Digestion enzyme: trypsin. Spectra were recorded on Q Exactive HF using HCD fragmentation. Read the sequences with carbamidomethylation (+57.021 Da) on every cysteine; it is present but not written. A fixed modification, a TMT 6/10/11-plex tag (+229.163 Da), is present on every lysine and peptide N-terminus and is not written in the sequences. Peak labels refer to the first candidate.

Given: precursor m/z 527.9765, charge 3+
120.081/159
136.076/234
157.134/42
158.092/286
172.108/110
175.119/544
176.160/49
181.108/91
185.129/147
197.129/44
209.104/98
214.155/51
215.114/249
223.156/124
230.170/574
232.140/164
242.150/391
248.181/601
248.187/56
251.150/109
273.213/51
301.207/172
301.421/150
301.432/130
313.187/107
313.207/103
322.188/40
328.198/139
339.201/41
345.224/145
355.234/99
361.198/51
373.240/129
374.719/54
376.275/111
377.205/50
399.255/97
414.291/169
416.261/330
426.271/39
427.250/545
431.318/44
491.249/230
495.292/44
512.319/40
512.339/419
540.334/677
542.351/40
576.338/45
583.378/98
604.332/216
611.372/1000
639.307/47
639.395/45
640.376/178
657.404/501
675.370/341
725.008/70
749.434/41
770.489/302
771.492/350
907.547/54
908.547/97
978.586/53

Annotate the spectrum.
175.119 (y1 +R), 232.140 (y2 +G), 345.224 (y3 +L), 416.261 (y4 +A), 657.404 (y6 +QL), 770.489 (y7 +L), 907.547 (y8 +H), 978.586 (y9 +A), 377.205 (b1 +M(+15.99)), 491.249 (b2 +N), 604.332 (b3 +I), 675.370 (b4 +A), 158.092 (y1-NH3), 215.114 (y2-NH3), 328.198 (y3-NH3), 512.319 (y5-NH3), 640.376 (y6-NH3), 427.250 (b2-CH4SO), 540.334 (b3-CH4SO), 611.372 (b4-CH4SO), 576.338 (a3), 242.150 (internal ALG), 313.187 (internal QLA), 322.188 (internal IAH), 355.234 (internal LQL), 426.271 (internal LQLA), 230.170 (whole tag)

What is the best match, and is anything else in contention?
M(+15.99)NIAHLQLALGR, probability 99%

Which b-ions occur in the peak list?
b1, b2, b3 and b4.

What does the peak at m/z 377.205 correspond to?
The signal at m/z 377.205 is annotated b1: the first residue (M), charge 1+.

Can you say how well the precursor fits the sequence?
Theory gives m/z 527.9747; the error is then +3.3 ppm.